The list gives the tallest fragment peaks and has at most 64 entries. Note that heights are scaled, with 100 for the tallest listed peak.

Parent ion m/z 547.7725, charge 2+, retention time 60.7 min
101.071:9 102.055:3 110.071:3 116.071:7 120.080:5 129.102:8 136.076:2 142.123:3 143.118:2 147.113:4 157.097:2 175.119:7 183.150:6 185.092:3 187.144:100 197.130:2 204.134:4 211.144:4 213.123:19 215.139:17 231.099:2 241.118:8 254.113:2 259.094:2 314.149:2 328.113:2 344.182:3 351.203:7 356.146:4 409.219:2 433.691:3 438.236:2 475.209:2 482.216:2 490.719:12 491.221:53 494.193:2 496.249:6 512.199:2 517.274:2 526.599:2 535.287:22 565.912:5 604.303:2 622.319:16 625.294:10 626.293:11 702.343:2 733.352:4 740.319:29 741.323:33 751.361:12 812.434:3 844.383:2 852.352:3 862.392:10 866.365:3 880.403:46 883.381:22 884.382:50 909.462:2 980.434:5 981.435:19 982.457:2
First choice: TIEQ[+0.9840]SPSFGK [secure, 99%]
Elemental formula: C48H75N11O18 | Calculated mass: 1093.5292 Da | Precursor mass error: +1.2 ppm | Matched intensity: 43% | Bonds covered: 8 of 9 | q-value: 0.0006 | Source protein: ATP synthase subunit gamma, mitochondrial (ATP3, P38077) | Species: Saccharomyces cerevisiae
Ions assigned:
101.071 9 unknown
102.055 3 imm E
110.071 3 unknown
116.071 7 unknown
120.080 5 imm F
129.102 8 y1-H2O
136.076 2 unknown
142.123 3 unknown
143.118 2 unknown
147.113 4 y1
157.097 2 int SP-CO
175.119 7 unknown
183.150 6 unknown
185.092 3 int SP
187.144 100 a2
197.130 2 b2-H2O
204.134 4 y2
211.144 4 unknown
213.123 19 unknown
215.139 17 b2
231.099 2 int EQ[+0.9840]-CO
241.118 8 unknown
254.113 2 unknown
259.094 2 int EQ[+0.9840]
314.149 2 unknown
328.113 2 unknown
344.182 3 b3
351.203 7 y3
356.146 4 unknown
409.219 2 unknown
433.691 3 unknown
438.236 2 y4
475.209 2 unknown
482.216 2 unknown
490.719 12 unknown
491.221 53 unknown
494.193 2 unknown
496.249 6 unknown
512.199 2 unknown
517.274 2 y5-H2O
526.599 2 unknown
535.287 22 y5
565.912 5 unknown
604.303 2 y6-H2O
622.319 16 y6
625.294 10 unknown
626.293 11 unknown
702.343 2 unknown
733.352 4 y7-H2O
740.319 29 unknown
741.323 33 unknown
751.361 12 y7
812.434 3 unknown
844.383 2 unknown
852.352 3 unknown
862.392 10 y8-H2O
866.365 3 unknown
880.403 46 y8
883.381 22 unknown
884.382 50 unknown
909.462 2 unknown
980.434 5 unknown
981.435 19 unknown
982.457 2 unknown

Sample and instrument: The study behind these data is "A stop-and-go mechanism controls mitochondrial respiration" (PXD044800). The sample was prepared from Saccharomyces cerevisiae. Digestion was done with trypsin. MS instrument: Orbitrap Exploris 480.